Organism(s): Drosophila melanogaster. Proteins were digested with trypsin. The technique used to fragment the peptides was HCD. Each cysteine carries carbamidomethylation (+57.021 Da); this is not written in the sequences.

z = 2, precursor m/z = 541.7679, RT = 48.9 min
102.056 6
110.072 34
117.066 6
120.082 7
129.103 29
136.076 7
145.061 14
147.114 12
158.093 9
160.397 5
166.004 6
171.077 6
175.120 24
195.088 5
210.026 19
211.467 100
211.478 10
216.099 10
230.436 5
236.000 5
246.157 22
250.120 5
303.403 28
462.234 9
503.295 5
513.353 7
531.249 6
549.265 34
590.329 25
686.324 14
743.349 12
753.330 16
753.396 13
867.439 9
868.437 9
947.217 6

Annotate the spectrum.
175.120 y1
503.295 y4
590.329 y5
753.396 y6
867.439 y7
145.061 b2
216.099 b3
158.093 y1-NH3
117.066 a2
136.076 immonium Y
868.437 y7 iso1

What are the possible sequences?
1) SGANYSTQVR (prob. 0.99)